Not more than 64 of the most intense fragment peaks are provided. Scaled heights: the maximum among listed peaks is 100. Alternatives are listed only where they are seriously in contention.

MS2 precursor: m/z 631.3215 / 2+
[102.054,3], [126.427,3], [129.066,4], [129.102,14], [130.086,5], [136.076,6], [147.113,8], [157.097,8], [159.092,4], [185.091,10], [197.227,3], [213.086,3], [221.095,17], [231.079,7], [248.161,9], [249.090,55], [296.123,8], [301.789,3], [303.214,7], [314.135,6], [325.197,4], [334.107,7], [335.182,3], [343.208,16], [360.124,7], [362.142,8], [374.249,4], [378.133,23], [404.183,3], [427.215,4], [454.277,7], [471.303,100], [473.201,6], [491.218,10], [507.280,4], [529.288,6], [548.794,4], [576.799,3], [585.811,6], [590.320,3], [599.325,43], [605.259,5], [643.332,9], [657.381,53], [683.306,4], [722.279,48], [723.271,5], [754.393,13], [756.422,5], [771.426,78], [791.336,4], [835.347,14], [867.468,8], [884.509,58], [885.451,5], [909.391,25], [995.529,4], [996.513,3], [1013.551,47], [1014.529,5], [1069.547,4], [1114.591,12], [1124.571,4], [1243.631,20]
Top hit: M[Oxidation]TELNWPARK 99%
Theoretical neutral mass: 1260.6285 Da
Matched intensity: 70%
Bonds covered: 9 of 9
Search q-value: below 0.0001
Protein's organism: Sordaria macrospora
Observed mass: 1260.628 Da
Peak annotations:
471.303  y4
771.426  y6
884.509  y7
249.090  b2
657.381  y5
1013.551  y8
599.325  precursor-CH4SO^2
378.133  b3
221.095  a2
129.102  y1-H2O
754.393  y6-NH3
1114.591  y9
491.218  b4
185.091  b2-CH4SO
147.113  y1
360.124  b3-H2O
303.214  y2
231.079  b2-H2O
454.277  y4-NH3
314.135  b3-CH4SO
473.201  b4-H2O
130.086  y1-NH3
605.259  b5
548.794  y9-H2O^2
791.336  b6
374.249  y3
325.197  int. PAR
427.215  b4-CH4SO
159.092  immonium W
507.280  y8^2
102.054  immonium E

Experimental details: The sample comes from Sordaria macrospora. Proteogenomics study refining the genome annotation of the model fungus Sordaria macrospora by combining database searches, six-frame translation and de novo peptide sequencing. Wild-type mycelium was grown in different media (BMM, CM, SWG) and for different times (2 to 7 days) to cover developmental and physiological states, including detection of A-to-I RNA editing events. Recorded for this sample: strain: R19027 (wild type); genotype: wild type; genome: PRJNA391581; material: mycelium; time: 7 days; medium: BMM liquid medium; method: trypsin digestion, pH 8. Protease for the digest: trypsin.